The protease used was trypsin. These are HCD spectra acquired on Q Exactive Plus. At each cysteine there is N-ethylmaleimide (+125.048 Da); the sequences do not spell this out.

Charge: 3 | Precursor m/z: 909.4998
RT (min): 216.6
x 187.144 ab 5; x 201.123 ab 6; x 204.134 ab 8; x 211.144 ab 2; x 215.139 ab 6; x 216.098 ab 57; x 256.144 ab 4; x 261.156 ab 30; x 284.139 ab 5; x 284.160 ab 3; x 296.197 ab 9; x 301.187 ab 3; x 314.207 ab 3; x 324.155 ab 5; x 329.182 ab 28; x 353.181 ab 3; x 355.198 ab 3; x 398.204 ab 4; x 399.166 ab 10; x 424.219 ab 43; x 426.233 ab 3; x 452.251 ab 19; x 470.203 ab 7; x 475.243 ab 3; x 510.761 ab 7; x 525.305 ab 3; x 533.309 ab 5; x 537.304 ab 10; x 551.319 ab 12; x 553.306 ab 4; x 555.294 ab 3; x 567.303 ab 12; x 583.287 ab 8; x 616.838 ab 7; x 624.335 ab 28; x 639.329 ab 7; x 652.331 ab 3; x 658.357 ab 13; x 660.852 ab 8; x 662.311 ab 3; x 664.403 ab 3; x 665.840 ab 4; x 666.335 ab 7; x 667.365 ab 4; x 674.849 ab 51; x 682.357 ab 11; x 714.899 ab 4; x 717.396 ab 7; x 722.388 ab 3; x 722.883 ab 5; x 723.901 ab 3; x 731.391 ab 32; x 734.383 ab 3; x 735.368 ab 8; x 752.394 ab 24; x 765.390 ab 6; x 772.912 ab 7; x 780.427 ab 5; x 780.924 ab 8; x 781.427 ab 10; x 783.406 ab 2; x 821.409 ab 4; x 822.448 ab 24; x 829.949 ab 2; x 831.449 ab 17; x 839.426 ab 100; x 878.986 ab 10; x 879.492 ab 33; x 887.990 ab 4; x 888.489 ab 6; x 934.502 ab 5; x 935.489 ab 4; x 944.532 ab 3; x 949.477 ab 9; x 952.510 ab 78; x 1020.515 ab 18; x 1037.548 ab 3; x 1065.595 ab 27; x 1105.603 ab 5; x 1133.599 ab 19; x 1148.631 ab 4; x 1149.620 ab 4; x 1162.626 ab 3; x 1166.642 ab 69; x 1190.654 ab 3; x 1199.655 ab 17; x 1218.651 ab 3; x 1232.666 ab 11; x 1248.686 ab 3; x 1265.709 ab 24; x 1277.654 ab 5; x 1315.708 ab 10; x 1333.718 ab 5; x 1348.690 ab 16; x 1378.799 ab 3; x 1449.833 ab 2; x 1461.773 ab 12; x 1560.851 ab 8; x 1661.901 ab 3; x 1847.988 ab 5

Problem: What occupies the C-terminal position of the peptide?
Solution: Lysine [K].

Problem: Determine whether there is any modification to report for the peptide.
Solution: No, none.

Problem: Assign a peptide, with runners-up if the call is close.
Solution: TNLPPEKVPWDALVTLLSQSIYGGK (0.99)

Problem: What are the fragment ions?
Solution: 187.144 = int TL-CO; 201.123 = int VT; 204.134 = y_2; 211.144 = int LP; 215.139 = int TL; 216.098 = b_2; 256.144 = int PW-CO; 261.156 = y_3; 284.139 = int PW; 296.197 = int LVT-H2O; 301.187 = a_3; 314.207 = int LVT; 324.155 = int PPE; 329.182 = b_3; 355.198 = int PEK; 399.166 = int PWD; 424.219 = y_4; 426.233 = b_4; 452.251 = int PPEK; 470.203 = int PWDA; 537.304 = y_5; 551.319 = int PPEKV; 583.287 = int PWDAL; 624.335 = y_6; 639.329 = b_11²⁺; 652.331 = b_6; 665.840 = b_12-H2O²⁺; 666.335 = b_12-NH3²⁺; 674.849 = b_12²⁺; 682.357 = int PWDALV; 722.388 = b_13-H2O²⁺; 722.883 = b_13-NH3²⁺; 731.391 = b_13²⁺; 734.383 = y_7-H2O; 735.368 = y_7-NH3; 752.394 = y_7; 780.427 = b_7; 780.924 = b_14²⁺; 781.427 = b_14²⁺ isotope; 821.409 = y_8-H2O; 822.448 = b_15-H2O²⁺; 831.449 = b_15²⁺; 839.426 = y_8; 878.986 = b_16-H2O²⁺; 879.492 = b_8; 887.990 = b_16²⁺; 888.489 = b_16²⁺ isotope; 934.502 = y_9-H2O; 935.489 = y_9-NH3; 944.532 = b_17²⁺; 952.510 = y_9; 1065.595 = y_10; 1148.631 = y_11-H2O; 1149.620 = y_11-NH3; 1162.626 = b_10; 1166.642 = y_11; 1190.654 = y_22-H2O²⁺; 1199.655 = y_22²⁺; 1248.686 = y_12-NH3; 1265.709 = y_12; 1277.654 = b_11; 1348.690 = b_12; 1378.799 = y_13; 1449.833 = y_14; 1461.773 = b_13; 1560.851 = b_14; 1661.901 = b_15; 1847.988 = y_17